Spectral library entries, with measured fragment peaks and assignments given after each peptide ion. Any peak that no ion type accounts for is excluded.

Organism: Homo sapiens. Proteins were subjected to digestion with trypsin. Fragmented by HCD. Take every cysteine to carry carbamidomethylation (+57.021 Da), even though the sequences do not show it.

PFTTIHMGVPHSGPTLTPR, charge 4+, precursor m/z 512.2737
104.054; 65 "immonium M"
110.072; 999 "immonium H"
120.081; 69 "immonium F"
175.119; 60 "y1+"
217.134; 383 "a2+"
235.119; 58 "int PH"
245.128; 71 "b2+"
269.107; 50 "int HM"
272.172; 37 "y2+"
342.706; 62 "y6++"
349.188; 205 "b6++"
373.220; 38 "y3+"
406.874; 51 "b11+++"
425.198; 43 "int HMGV"
429.214; 64 "b4-H2O+"
443.218; 37 "b8++"
447.224; 60 "b4+"
486.306; 70 "y4+"
492.753; 170 "b9++"
496.259; 182 "y14+++"
507.769; 122 "p-H2O++++"
508.020; 201 "p-H2O++++ iso1"
522.784; 182 "y10-H2O++"
531.789; 390 "y10++"
541.278; 63 "b10++"
542.299; 51 "b5-H2O+"
567.636; 34 "y16+++"
587.352; 175 "y5+"
601.318; 322 "y17+++"
609.834; 174 "y12++"
650.340; 208 "y18+++"
650.675; 333 "y18+++ iso1"
675.354; 210 "y13++"
675.857; 239 "y13++ iso1"
684.404; 191 "y6+"
741.427; 247 "y7+"
743.883; 65 "y14++"
800.427; 128 "y15++"
828.459; 434 "y8+"
984.499; 79 "b9+"
1062.573; 107 "y10+"
Confidence: 99%

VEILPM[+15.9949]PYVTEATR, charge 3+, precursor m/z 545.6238
136.077; 537 "immonium Y"
158.094; 37 "y1-NH3+"
175.120; 168 "y1+"
199.182; 55 "int IL-CO"
201.125; 368 "a2+"
203.104; 17 "int TE-CO"
215.141; 53 "int EI-CO"
227.177; 34 "int IL"
229.120; 547 "b2+"
231.100; 35 "int TE"
233.130; 288 "int PY-CO"
243.136; 39 "int EI"
245.097; 447 "int PM[+15.9949]"
259.141; 33 "y2-NH3+"
261.125; 140 "int PY"
276.168; 32 "y2+"
289.153; 32 "y5++"
330.180; 38 "y3-NH3+"
342.205; 354 "b3+"
347.206; 210 "y3+"
356.221; 18 "int EIL"
360.194; 50 "int PYV"
427.295; 65 "a4+"
455.290; 240 "b4+"
459.741; 35 "y8-H2O++"
468.747; 229 "y8++"
476.251; 189 "y4+"
505.214; 52 "int PM[+15.9949]PY"
552.344; 160 "b5+"
577.298; 861 "y5+"
604.286; 18 "int PM[+15.9949]PYV"
676.367; 813 "y6+"
839.431; 207 "y7+"
918.474; 41 "y8-H2O+"
919.471; 46 "y8-H2O+ iso1"
936.486; 999 "y8+"
1180.571; 32 "y10+"
Confidence: 99%